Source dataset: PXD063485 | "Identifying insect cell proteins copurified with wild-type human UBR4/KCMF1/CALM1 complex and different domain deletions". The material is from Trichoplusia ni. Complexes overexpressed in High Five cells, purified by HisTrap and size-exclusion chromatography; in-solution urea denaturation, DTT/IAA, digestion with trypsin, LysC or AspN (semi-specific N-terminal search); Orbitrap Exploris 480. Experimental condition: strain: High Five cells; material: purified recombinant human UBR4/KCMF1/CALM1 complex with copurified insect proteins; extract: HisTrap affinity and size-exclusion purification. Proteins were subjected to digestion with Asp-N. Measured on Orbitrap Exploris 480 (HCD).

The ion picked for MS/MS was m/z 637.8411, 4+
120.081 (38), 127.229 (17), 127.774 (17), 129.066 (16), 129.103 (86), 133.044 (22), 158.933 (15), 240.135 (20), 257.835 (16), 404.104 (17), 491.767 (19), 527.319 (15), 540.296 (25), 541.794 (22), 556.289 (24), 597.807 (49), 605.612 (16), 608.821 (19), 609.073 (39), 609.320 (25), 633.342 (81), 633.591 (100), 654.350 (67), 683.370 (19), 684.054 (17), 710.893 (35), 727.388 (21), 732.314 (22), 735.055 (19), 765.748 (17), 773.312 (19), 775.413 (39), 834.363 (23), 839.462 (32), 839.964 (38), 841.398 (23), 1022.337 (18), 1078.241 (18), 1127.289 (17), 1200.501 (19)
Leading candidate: QQLNQMKKEILDAMKAEFARR 0.90
Modifications: none; Elemental formula: C109H186N34O32S2; Theoretical neutral mass: 2547.3414 Da; Share of listed intensity explained: 47%; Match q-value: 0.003; Protein: Protein enabled (LOC113505047, A0A7E5WRE6); Location: 527-547
Peak assignments: 633.591 -> prec-NH3++++ | 633.342 -> prec-H2O++++ | 654.350 -> y11++ | 597.807 -> y10++ | 775.413 -> y13++ | 839.964 -> y14++ iso1 | 120.081 -> imm. F | 710.893 -> y12++ | 839.462 -> y14++ | 540.296 -> y9++ | 556.289 -> b9-NH3++ | 491.767 -> b8-NH3++